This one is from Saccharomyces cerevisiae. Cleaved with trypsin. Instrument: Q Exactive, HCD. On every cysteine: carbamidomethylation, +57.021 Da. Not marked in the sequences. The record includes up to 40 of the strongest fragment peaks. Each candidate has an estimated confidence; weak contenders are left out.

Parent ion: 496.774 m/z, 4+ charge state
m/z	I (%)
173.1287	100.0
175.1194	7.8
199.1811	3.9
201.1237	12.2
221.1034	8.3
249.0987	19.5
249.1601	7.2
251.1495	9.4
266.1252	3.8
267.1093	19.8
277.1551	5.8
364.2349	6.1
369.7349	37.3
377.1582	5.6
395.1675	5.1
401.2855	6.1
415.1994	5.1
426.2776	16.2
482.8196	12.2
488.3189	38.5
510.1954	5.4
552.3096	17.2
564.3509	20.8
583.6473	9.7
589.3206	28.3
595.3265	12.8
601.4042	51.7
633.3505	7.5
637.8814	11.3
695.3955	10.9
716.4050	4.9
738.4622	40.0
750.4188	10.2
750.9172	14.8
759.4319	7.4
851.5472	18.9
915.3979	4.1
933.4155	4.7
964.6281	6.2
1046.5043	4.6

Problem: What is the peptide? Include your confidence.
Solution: SLEHQN(deam)FYLLHLSLLR (85%) or SLEHQ(deam)NFYLLHLSLLR (10%)
The fragments leave the site open.

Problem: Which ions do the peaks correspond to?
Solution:
173.1287 → a2
601.4042 → y5
738.4622 → y6
488.3189 → y4
369.7349 → y6^2+
564.3509 → y9^2+
267.1093 → internal EH
249.0987 → internal EH-18
851.5472 → y7
552.3096 → y13^3+
426.2776 → y7^2+
750.9172 → y12-17^2+
595.3265 → y14^3+
201.1237 → b2
482.8196 → y8^2+
637.8814 → y10^2+
695.3955 → y11^2+
750.4188 → y12-18^2+
251.1495 → internal LH
175.1194 → y1
759.4319 → y12^2+
249.1601 → internal YL-28
964.6281 → y8
364.2349 → internal LLH
401.2855 → y3
277.1551 → internal YL
377.1582 → internal EHQ-18
510.1954 → internal EHQN(deam)
395.1675 → internal EHQ
266.1252 → internal HQ

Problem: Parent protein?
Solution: 5'-3' exoribonuclease 1 (XRN1, P22147), residues 239 to 254.

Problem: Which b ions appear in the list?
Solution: b2.